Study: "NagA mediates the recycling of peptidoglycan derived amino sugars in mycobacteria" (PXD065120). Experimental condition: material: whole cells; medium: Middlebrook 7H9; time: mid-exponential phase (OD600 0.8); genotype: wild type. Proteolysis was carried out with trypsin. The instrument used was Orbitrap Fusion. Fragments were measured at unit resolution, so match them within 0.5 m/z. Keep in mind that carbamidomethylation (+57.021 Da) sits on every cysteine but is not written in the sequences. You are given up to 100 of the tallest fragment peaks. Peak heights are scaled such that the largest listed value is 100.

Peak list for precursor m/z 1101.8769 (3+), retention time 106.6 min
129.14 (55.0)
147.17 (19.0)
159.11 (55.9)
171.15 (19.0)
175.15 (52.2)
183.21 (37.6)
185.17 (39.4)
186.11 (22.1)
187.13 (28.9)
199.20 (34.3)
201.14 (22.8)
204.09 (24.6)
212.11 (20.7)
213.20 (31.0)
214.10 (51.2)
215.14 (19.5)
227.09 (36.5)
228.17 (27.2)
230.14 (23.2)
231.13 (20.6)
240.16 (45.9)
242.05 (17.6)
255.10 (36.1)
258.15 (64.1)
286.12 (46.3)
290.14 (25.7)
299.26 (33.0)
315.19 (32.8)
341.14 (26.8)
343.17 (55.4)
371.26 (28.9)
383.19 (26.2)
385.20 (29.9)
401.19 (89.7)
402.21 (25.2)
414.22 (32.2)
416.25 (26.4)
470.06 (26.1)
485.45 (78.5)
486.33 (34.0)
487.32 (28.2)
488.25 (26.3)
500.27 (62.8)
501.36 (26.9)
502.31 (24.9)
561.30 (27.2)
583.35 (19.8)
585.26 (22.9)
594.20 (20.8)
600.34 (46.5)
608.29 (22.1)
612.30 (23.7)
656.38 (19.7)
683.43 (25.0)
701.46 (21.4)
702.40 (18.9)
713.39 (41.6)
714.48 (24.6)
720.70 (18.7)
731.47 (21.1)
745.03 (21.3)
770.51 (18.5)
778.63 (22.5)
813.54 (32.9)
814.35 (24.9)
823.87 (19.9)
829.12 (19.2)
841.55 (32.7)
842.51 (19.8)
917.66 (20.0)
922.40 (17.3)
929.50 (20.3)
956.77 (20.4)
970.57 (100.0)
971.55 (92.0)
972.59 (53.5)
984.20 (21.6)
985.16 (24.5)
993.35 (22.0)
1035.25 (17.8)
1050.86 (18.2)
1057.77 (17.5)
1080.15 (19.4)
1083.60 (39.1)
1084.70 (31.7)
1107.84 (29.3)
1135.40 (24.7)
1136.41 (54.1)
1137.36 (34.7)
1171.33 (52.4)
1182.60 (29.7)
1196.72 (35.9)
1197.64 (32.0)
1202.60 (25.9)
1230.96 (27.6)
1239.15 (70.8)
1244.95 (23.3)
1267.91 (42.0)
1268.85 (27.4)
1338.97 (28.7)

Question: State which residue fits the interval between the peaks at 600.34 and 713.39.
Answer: Subtraction gives 113.05, which matches the residue mass of leucine or isoleucine (L/I) (113.08).

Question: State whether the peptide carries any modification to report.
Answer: No, none.

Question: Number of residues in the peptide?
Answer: The peptide is 33 residues long.

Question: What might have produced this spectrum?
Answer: GVGATENAEGFGTEQMVADTAALIEKLDAAPAR
Posterior probability: 0.99

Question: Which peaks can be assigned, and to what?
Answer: 175.15 = y1, 343.17 = y3, 414.22 = y4, 485.45 = y5, 600.34 = y6, 713.39 = y7, 841.55 = y8, 970.57 = y9, 1083.60 = y10, 1196.72 = y11, 1267.91 = y12, 813.54 = y16^2, 1107.84 = y21^2, 1136.41 = y22^2, 214.10 = b3, 583.35 = y6-17, 612.30 = b7-17, 129.14 = a2, 486.33 = y5 iso1, 714.48 = y7 iso1, 842.51 = y8 iso1, 1084.70 = y10 iso1, 1197.64 = y11 iso1, 1268.85 = y12 iso1